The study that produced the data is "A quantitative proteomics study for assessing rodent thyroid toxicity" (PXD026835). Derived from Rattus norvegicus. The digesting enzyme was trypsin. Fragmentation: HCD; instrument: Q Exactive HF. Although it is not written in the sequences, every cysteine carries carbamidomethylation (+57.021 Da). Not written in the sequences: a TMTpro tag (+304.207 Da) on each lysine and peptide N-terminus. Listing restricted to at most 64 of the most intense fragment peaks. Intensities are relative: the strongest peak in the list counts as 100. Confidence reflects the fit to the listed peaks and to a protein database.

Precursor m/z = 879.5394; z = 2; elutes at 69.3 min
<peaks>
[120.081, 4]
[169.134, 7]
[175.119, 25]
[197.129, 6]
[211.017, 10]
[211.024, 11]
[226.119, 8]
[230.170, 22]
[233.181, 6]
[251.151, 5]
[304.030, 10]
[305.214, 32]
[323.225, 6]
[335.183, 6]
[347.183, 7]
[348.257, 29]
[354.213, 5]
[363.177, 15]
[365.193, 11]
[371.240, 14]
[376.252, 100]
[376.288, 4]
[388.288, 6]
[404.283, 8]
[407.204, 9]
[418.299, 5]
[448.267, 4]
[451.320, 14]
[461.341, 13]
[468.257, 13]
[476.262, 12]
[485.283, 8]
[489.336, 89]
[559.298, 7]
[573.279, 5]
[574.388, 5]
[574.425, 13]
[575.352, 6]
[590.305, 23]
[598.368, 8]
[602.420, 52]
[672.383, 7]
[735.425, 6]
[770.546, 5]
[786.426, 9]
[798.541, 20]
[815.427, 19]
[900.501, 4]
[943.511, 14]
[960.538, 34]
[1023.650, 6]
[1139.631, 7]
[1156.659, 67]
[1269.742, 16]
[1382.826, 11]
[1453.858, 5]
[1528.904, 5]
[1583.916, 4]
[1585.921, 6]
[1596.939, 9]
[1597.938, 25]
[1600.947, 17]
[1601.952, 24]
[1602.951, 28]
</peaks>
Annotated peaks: 175.119 -> y1, 371.240 -> y3, 485.283 -> y4, 598.368 -> y5, 735.425 -> y6, 960.538 -> y8, 1156.659 -> y10, 1269.742 -> y11, 1382.826 -> y12, 376.252 -> b1, 489.336 -> b2, 602.420 -> b3, 798.541 -> b5, 1023.650 -> b7, 354.213 -> y3-NH3, 468.257 -> y4-NH3, 943.511 -> y8-NH3, 1139.631 -> y10-NH3, 348.257 -> a1, 461.341 -> a2, 574.425 -> a3, 770.546 -> a5, 169.134 -> int(PV-CO), 197.129 -> int(PV), 226.119 -> int(PQ), 251.151 -> int(HL), 363.177 -> int(PQH), 365.193 -> int(HLN), 476.262 -> int(PQHL), 559.298 -> int(PVPQH), 590.305 -> int(PQHLN), 672.383 -> int(PVPQHL), 305.214 -> intact tag
Sequence: ALLPVPQHLNPVR, probability 0.99
PTMs: only the fixed ones
Chemical formula: C75[13C]7H137N21[15N]2O19
Bonds covered: 9 of 12
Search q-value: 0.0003
From protein: 2-hydroxyacyl-CoA lyase 2 (Ilvbl, A6K931)
Location: 477-489
Taxon: Rattus norvegicus
Residues the ladder does not order: P4-V5, P6-Q7, P11-V12